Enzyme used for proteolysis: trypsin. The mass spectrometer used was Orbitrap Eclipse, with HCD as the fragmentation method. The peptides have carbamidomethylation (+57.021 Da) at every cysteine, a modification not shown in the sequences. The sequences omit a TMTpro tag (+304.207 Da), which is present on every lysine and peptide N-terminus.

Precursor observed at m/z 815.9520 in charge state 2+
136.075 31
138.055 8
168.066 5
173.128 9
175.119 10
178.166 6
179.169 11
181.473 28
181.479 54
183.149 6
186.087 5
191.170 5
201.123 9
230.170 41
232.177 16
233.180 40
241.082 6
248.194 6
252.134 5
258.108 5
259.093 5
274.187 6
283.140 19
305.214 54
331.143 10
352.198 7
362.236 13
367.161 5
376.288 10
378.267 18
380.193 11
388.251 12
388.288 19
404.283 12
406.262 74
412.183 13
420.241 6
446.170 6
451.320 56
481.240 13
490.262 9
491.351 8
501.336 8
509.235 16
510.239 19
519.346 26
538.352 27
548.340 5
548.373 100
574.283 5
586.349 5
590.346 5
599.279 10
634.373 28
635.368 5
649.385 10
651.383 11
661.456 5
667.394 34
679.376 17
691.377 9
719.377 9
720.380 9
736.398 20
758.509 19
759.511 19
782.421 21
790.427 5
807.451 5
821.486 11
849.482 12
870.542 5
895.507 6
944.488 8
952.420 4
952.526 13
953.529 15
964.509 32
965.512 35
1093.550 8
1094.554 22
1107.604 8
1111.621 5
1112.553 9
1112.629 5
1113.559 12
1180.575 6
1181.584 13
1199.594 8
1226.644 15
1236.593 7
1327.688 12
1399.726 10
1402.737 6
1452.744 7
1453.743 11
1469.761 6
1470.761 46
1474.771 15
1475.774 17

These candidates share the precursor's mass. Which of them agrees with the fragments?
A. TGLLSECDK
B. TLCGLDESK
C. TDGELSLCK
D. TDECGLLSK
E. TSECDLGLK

B, that is, TLCGLDESK. Matches (b and y ions) = 3 for A, 15 for B, 3 for C, 5 for D and 3 for E.

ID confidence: near certain, 99%
Assigned peaks:
y1+	451.32
y2+	538.35
y3+	667.39
y4+	782.42
y5+	895.51
y6+	952.53
y7+	1112.55
b1+	406.26
b2+	519.35
b3+	679.38
b4+	736.40
b5+	849.48
b6+	964.51
b7+	1093.55
b8+	1180.58
y3-H2O+	649.39
y7-H2O+	1094.55
b2-H2O+	501.34
a1+	378.27
a2+	491.35
a3+	651.38
a5+	821.49
internal LCG	331.14
internal CGLD	446.17
cleaved tag	305.21
y6+ M+1	953.53
b6+ M+1	965.51